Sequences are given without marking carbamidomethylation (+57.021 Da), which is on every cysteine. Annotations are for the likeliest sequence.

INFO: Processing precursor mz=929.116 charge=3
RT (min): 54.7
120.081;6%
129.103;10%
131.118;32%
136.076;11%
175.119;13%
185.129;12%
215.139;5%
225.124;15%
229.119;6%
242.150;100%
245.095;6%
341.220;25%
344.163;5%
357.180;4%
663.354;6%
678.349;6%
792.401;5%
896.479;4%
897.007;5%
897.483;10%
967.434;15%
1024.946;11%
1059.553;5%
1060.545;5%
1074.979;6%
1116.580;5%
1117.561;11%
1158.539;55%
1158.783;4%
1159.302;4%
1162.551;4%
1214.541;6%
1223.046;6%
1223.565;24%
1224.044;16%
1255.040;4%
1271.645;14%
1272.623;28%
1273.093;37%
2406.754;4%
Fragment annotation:
ion	m/z
immonium F	120.081
immonium Y	136.076
y1	175.119
b2-NH3	225.124
int(VE)	229.119
b2	242.150
b3	341.220
int(QVE)	357.180
y6	663.354
y7	792.401
y19++	1024.946
y10	1059.553
y11	1116.580
y22++	1158.539
y23-NH3++	1214.541
y23++	1223.046
ID: LQVEPAVDTSGVQCYGPGIEGQGVFR with a sodium ion in place of a proton (+21.982 Da); the site is not settled
Reliability: 40%
Observed mass: 2784.326 Da

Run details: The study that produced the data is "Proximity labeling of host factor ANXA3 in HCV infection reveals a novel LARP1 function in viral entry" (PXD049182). Conditions of this sample: organism: Homo sapiens; hepatitis C virus; strain: Huh7.5; material: cell lysate streptavidin pull-down; extract: biotinylated proteins, streptavidin enrichment, in-gel trypsin digest. The peptides result from digestion with trypsin. Mass spectrometer: Q Exactive. Fragmentation method: HCD.